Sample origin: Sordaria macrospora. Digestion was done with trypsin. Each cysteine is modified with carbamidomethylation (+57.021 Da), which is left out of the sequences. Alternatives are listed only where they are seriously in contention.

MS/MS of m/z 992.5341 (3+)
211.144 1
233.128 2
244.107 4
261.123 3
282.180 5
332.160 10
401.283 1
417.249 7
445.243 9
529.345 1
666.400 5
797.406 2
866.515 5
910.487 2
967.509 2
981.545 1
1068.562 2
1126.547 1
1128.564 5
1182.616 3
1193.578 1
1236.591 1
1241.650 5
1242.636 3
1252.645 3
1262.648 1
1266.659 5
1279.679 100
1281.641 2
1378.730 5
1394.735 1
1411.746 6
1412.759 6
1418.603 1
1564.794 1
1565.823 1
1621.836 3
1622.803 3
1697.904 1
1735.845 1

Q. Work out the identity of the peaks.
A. 401.283: y3, 529.345: y4, 666.400: y5, 866.515: y7, 981.545: y8, 1068.562: y9, 1182.616: y10, 1279.679: y11, 1378.730: y12, 1564.794: y13, 1621.836: y14, 261.123: b2, 332.160: b3, 445.243: b4, 1128.564: b11, 1241.650: b12, 1411.746: b14, 1262.648: y11-NH3, 1394.735: b14-NH3, 233.128: a2, 417.249: a4, 211.144: int. IP, 244.107: int. GW, 282.180: int. PAI, 1412.759: b14+i

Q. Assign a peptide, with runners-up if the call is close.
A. YPAIPLSQNSGLLGWVPNSDTVHQLIR
Assignment confidence: 0.99

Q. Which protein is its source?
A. Serine/threonine-protein kinase TOR (SMACR_03322, A0A8S8ZXT6), residues 2097 to 2123.

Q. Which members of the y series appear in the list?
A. y3, y4, y5, y7, y8, y9, y10, y11, y12, y13 and y14.

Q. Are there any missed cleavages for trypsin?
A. The peptide contains none.

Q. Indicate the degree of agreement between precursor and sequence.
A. The theoretical value, m/z 992.5294, yields a relative error of +4.7 ppm.